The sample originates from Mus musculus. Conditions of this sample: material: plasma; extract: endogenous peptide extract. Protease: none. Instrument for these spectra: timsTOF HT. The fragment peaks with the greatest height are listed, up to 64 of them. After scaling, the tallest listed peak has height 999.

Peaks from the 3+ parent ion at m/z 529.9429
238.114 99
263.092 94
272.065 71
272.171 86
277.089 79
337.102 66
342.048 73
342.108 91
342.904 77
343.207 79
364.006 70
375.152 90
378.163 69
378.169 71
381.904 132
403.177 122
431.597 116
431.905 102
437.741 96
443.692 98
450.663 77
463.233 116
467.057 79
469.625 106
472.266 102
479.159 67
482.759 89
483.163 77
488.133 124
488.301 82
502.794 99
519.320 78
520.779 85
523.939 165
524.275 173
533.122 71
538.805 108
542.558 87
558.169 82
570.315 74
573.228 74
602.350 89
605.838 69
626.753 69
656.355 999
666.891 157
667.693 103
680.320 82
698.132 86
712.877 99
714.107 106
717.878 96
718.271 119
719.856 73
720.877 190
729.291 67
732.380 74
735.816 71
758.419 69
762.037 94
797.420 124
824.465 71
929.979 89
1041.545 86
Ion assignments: 272.171 -> y(2) +PR; 797.420 -> y(7); 520.779 -> y(9)++ +SR; 570.315 -> y(10)++ +V; 605.838 -> y(11)++ +A; 656.355 -> y(12)++ +T; 720.877 -> y(13)++ +E; 378.169 -> b(3) +FET; 1041.545 -> b(10)-NH3; 523.939 -> precursor-H2O+++; 524.275 -> precursor-NH3+++; 343.207 -> internal-VSR
Best hit: FETAVSRPGLEEPR (99%)
Chemical formula: C69H110N20O23
Calculated mass: 1586.8053 Da
Bond coverage: 7 of 13
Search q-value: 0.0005
Species: Mus musculus
Measured neutral mass: 1586.807 Da